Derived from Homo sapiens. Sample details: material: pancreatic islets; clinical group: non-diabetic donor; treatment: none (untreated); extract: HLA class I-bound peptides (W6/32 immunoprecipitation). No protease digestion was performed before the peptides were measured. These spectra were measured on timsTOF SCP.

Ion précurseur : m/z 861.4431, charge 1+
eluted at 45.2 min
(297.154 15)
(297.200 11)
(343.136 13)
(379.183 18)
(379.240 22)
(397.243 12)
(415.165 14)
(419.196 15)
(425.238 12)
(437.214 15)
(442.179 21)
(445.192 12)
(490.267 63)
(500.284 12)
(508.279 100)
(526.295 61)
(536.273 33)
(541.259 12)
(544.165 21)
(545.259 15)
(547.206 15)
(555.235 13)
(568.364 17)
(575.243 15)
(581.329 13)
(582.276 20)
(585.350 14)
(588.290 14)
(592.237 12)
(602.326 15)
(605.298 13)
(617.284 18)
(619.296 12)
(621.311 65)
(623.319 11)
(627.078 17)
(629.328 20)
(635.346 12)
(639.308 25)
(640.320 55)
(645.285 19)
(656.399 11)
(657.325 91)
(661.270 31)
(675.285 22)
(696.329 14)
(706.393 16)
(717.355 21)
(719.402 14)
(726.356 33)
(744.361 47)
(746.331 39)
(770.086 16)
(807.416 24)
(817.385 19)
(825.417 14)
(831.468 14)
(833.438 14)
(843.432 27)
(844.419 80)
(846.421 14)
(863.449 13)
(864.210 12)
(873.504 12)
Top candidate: EPVVTMSV, 0.98
Mods: none | Calculated mass: 860.4314 Da | Mass error: +5.2 ppm | Cleavages seen: 6 of 7 | From protein: Protein SON (SON, P18583) | Protein positions: 261-268 | Organism: Homo sapiens | Measured neutral mass: 860.436 Da
Assigned peaks: b5-H2O 508.279 | b6 657.325 | p-NH3 844.419 | b5 526.295 | b7 744.361 | y5 536.273 | b7-H2O 726.356 | p-H2O 843.432 | b6-H2O 639.308 | a6 629.328 | y4 437.214 | y4-H2O 419.196 | b4 425.238 | a4 397.243 | y6 635.346